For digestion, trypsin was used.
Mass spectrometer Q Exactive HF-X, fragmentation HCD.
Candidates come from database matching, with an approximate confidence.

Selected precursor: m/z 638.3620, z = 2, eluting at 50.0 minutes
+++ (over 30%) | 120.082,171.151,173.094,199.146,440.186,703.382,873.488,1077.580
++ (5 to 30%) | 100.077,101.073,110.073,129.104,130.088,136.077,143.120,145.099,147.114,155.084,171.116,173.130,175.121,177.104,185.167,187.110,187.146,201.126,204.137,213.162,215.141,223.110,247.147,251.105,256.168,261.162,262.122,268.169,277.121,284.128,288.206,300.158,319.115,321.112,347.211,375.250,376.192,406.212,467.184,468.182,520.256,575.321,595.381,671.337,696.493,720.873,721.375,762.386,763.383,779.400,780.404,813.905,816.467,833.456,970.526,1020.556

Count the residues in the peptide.
It contains 12 residues.

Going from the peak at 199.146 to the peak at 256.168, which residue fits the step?
The difference is 57.022, which corresponds to glycine (G), residue mass 57.021.

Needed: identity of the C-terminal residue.
Arginine, R.

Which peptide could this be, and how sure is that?
VVGFGIQSAELR (0.99)

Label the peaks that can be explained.
175.121 y1, 288.206 y2, 575.321 y5, 703.382 y6, 816.467 y7, 873.488 y8, 1020.556 y9, 1077.580 y10, 199.146 b2, 256.168 b3, 171.151 a2, 143.120 internal GI-28, 171.116 internal GI, 262.122 internal GFG, 101.073 imm Q, 120.082 imm F

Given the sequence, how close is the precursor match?
The calculated m/z comes out at 638.3564, for an error of +8.7 ppm.

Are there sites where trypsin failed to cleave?
None.